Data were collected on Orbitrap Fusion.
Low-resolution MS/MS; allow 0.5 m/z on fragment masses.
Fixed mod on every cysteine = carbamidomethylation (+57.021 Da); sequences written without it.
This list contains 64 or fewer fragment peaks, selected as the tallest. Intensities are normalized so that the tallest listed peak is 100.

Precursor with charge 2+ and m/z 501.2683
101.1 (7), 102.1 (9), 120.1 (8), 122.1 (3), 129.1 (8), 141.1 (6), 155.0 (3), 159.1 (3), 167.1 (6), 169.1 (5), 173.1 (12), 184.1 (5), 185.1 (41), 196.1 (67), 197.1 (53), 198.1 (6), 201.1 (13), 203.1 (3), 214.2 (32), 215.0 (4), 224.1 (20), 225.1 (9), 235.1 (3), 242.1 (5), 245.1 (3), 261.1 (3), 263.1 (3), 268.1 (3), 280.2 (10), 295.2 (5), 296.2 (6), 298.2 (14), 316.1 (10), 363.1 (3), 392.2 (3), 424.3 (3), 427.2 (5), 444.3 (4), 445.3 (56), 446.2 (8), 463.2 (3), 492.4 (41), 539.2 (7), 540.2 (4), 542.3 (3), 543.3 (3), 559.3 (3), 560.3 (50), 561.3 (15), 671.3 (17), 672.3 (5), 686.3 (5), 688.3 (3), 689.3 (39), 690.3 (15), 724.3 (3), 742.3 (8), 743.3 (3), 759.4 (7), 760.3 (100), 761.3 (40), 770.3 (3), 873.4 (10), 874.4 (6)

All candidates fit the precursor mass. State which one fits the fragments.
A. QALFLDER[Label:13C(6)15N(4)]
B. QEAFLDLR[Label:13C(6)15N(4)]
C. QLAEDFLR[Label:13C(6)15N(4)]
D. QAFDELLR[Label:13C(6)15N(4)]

Answer: C (QLAEDFLR[Label:13C(6)15N(4)]). The number of matched b and y ions is 5 for A, 3 for B, 9 for C and 4 for D.

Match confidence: 0.99
Assignments: a1 101.1, immonium F 120.1, y1-H2O 167.1, y1 185.1, a2 214.2, b2-H2O 224.1, b2 242.1, y2-H2O 280.2, b3-H2O 295.2, b3-NH3 296.2, y2 298.2, y3-H2O 427.2, y3 445.3, y3 isotope 446.2, precursor-H2O^2+ 492.4, b5-H2O 539.2, y4-H2O 542.3, y4-NH3 543.3, y4 560.3, y4 isotope 561.3, y5-H2O 671.3, b6-H2O 686.3, y5 689.3, y5 isotope 690.3, y6-H2O 742.3, y6 760.3, y6 isotope 761.3, y7 873.4, y7 isotope 874.4